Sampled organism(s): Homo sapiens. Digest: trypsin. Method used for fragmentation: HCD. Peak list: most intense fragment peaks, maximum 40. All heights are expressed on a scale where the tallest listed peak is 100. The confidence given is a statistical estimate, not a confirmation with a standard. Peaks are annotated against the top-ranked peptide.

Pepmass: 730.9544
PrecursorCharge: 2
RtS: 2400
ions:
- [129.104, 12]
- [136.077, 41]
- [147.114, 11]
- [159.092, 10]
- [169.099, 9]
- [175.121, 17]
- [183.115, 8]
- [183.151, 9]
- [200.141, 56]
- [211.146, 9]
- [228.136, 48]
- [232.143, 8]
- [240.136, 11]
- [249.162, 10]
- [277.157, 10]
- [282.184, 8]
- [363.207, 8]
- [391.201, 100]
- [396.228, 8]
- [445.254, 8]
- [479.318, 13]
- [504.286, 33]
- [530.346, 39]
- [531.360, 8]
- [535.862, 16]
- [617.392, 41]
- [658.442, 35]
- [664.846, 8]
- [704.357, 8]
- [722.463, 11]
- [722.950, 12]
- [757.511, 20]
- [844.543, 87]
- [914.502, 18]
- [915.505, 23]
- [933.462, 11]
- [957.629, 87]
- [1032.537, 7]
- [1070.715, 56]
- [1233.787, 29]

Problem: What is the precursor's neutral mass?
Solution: The value is 1459.894 Da, the product of (m/z − 1.00728) and 2.

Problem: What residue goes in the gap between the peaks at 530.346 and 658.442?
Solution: The gap is 128.096, which matches lysine (K), residue mass 128.095.

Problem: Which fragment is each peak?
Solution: {"y1 +R": 175.121, "y2 +G": 232.143, "y5 +GIK": 530.346, "y6 +K": 658.442, "y7 +V": 757.511, "y8 +S": 844.543, "y9 +I": 957.629, "y9++": 479.318, "y10 +I": 1070.715, "y10++": 535.862, "y11 +Y": 1233.787, "y11++": 617.392, "b2 +NL": 228.136, "b3 +Y": 391.201, "b4 +I": 504.286, "a2": 200.141, "a3": 363.207, "int(LY-CO)": 249.162, "int(LY)": 277.157, "Imm-Y": 136.077}

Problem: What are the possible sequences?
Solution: NLYIISVKGIKGR (prob. 0.99)

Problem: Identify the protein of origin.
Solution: Large ribosomal subunit protein uL14 (RPL23, P62829), residues 36 to 48.

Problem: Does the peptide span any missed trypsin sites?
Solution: Missed cleavages: 2; C-terminal to K8 and K11.

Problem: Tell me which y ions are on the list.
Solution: y1, y2, y5, y6, y7, y8, y9, y10 and y11.